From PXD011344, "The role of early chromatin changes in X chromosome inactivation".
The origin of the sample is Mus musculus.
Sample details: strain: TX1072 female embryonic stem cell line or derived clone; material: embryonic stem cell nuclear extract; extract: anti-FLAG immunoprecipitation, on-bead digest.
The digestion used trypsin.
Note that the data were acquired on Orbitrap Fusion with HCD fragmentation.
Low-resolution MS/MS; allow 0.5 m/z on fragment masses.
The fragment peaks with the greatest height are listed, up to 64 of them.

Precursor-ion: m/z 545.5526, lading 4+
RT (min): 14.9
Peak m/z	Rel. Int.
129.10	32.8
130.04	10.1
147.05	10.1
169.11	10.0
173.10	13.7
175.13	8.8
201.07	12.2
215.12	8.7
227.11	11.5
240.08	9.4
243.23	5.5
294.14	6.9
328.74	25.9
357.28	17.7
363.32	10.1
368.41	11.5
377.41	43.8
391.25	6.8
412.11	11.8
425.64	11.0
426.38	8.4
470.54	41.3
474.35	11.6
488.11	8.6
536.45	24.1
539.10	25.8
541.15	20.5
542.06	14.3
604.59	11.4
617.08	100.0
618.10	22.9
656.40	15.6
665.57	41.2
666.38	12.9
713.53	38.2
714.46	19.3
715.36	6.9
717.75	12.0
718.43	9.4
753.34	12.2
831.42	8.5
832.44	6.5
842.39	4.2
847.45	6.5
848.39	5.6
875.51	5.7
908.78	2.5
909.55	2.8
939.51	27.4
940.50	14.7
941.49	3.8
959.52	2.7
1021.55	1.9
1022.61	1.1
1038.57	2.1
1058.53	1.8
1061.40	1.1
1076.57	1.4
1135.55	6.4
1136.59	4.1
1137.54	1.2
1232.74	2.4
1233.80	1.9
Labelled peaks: 175.13 [y1]; 328.74 [b6(2+)]; 357.28 [y7(2+)]; 377.41 [b7(2+)]; 425.64 [b8(2+)]; 470.54 [y9(2+) or y14-H2O(3+)]; 474.35 [b9(2+)]; 617.08 [y12(2+)]; 656.40 [b6]; 665.57 [y13(2+)]; 713.53 [y7]; 714.46 [y7 13C]; 753.34 [b7]; 842.39 [y8]; 939.51 [y9]; 940.50 [y9 13C]; 1038.57 [y10]; 1135.55 [y11]; 1136.59 [y11 13C]; 1232.74 [y12]; 1233.80 [y12 13C]
Call: LKSTEPPPPPPVPEPANAGKR
Estimated probability: 99%
Modified residues: none | Molecular formula: C98H159N27O29 | Precursor mass error: +0.7 ppm | Explained intensity: 53% | Backbone bonds with an ion: 10 of 20 | Source protein: General transcription factor II-I (Gtf2i, Q9ESZ8) | Residues: 324-344 | Protein's organism: Mus musculus | Observed mass: 2178.181 Da | Order taken from the database: L1-P6, P15-K20